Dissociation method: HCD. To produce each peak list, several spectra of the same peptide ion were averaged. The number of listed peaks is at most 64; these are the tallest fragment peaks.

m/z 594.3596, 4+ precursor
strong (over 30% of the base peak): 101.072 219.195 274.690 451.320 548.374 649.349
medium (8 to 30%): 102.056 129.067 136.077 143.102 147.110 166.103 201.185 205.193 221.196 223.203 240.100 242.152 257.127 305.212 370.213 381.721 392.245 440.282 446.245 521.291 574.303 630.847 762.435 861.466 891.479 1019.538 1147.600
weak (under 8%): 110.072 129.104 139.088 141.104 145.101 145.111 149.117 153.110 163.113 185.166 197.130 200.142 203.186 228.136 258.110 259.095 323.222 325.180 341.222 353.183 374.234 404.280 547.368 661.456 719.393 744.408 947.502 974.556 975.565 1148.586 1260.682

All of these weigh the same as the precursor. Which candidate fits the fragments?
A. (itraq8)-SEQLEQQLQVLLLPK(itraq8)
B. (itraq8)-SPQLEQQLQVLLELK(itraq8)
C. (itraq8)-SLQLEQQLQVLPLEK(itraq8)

(itraq8)-SEQLEQQLQVLLLPK(itraq8), labeled A. Series b and y, matched ions: 12 for A, 2 for B and 2 for C.

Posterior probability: 0.99
Explained peaks: [(548.374, "y2"), (451.320, "y1"), (274.690, "y2++"), (649.349, "b3"), (101.072, "immonium Q"), (891.479, "b5"), (762.435, "b4"), (102.056, "immonium E"), (242.152, "int. QL"), (521.291, "b2"), (305.212, "cleaved tag"), (240.100, "int. EQ-H2O"), (1147.600, "b7"), (257.127, "int. QQ"), (392.245, "b1"), (1019.538, "b6"), (370.213, "int. QQL"), (1260.682, "b8"), (228.136, "int. QV"), (341.222, "int. LQV"), (200.142, "int. QV-CO"), (1148.586, "b7 isotope"), (258.110, "int. EQ"), (661.456, "y3")]